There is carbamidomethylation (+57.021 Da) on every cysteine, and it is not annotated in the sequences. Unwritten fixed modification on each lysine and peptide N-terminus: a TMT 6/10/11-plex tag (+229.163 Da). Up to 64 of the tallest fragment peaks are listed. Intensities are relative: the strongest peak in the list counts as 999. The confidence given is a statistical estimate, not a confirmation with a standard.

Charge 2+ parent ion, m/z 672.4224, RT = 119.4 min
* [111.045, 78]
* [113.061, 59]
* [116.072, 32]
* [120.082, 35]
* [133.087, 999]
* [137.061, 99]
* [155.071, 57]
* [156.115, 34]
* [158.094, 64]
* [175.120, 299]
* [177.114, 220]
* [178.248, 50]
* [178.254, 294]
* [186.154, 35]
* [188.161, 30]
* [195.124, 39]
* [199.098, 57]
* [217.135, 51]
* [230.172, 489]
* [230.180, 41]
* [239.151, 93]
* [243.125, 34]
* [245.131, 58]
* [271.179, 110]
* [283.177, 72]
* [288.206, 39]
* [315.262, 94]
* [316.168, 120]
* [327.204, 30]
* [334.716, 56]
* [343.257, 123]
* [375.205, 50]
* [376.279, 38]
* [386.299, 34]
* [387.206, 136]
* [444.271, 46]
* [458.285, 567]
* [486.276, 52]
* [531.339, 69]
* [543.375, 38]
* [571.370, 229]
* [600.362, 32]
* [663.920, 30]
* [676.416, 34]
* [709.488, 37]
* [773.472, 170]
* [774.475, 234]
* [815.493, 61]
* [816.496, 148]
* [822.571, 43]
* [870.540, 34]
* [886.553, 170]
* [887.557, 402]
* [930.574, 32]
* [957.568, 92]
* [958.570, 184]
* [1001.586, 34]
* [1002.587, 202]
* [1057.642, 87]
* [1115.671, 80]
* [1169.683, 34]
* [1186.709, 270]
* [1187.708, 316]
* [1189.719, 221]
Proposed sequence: LDIPFAAVLR (99%)
Modified residues: only the fixed ones; Elemental formula: C61[13C]4H107N14[15N]O15; Mass error: +9.4 ppm; Protein match: ATP-dependent helicase/nuclease subunit A (addA, B8FXD7); Taxon: Desulfitobacterium hafniense; Order not shown by the fragments: none
Ions assigned: 175.120 -> y1+, 288.206 -> y2+, 676.416 -> y6+, 773.472 -> y7+, 886.553 -> y8+, 1001.586 -> y9+, 343.257 -> b1+, 458.285 -> b2+, 571.370 -> b3+, 815.493 -> b5+, 957.568 -> b7+, 158.094 -> y1-NH3+, 271.179 -> y2-NH3+, 315.262 -> a1+, 543.375 -> a3+, 316.168 -> int(PFA), 387.206 -> int(PFAA), 486.276 -> int(PFAAV), 120.082 -> imm. F, 230.172 -> whole tag

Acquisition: The sample was prepared from Desulfitobacterium hafniense DCB-2. Conditions of this sample: strain: DCB-2; material: cells; extract: OFF-Gel peptide fraction; fraction: 07. Proteolytic enzyme: trypsin. Measured on Orbitrap Fusion Lumos (HCD).